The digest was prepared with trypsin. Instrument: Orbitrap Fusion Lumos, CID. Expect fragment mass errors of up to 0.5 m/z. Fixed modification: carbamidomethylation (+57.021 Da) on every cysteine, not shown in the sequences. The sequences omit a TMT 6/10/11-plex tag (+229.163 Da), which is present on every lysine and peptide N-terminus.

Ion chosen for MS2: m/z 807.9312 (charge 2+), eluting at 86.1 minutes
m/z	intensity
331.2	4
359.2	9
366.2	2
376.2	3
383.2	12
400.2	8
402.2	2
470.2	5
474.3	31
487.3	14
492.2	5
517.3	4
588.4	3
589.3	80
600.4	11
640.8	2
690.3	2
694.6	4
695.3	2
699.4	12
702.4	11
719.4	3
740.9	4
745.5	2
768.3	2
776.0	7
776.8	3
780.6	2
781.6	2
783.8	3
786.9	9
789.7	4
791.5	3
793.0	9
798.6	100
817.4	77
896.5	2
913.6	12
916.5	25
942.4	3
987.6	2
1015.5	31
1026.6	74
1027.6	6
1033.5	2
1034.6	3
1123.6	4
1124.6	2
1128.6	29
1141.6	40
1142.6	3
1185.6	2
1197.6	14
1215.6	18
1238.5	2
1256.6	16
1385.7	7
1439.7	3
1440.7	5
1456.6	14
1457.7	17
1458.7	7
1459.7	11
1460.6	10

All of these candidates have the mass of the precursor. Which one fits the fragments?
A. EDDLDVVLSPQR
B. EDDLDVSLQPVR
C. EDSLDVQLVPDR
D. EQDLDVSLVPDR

(A)
How many b and y ions match? 19 for A, 14 for B, 6 for C and 5 for D.

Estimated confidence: confident
Peak assignments: 798.6 -> y7; 589.3 -> b3; 817.4 -> b5; 1026.6 -> y9; 1141.6 -> y10; 1015.5 -> b7; 474.3 -> b2; 1128.6 -> b8; 916.5 -> b6; 1215.6 -> b9; 1256.6 -> y11; 487.3 -> y4; 1197.6 -> b9-H2O; 383.2 -> y3-NH3; 699.4 -> y6; 913.6 -> y8; 702.4 -> b4; 600.4 -> y5; 359.2 -> b1; 400.2 -> y3; 1027.6 -> y9 13C; 1440.7 -> b11; 470.2 -> y4-NH3; 1123.6 -> y10-H2O; 331.2 -> a1; 1142.6 -> y10 13C; 780.6 -> y7-H2O; 987.6 -> a7; 896.5 -> y8-NH3